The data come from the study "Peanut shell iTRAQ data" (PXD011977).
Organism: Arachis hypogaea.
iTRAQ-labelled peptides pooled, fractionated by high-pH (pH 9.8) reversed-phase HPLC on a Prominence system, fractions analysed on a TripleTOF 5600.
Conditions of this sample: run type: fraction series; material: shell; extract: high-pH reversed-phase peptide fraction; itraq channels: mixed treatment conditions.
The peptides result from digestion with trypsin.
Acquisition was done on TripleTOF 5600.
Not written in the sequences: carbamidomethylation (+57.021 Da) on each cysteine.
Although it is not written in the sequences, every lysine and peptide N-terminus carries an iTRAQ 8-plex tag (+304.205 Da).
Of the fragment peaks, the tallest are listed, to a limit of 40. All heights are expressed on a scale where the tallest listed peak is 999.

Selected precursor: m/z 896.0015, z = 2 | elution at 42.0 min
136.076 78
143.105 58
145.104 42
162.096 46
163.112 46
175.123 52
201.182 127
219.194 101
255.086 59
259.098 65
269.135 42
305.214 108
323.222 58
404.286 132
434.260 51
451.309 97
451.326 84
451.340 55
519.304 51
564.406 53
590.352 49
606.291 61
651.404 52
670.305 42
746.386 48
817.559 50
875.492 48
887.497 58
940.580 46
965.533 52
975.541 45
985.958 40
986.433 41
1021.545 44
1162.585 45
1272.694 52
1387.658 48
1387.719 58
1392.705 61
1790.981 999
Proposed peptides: {"VANLDVELTVEER": 0.60, "VDVQNVIETLGSGR": 0.15}
The fragments do not clearly separate these candidates.
Observed mass: 1789.988 Da
Matched peaks (first sequence):
prec 1790.981
b1 404.286
tag ion 305.214
y12 1387.719
prec-NH3++ 887.497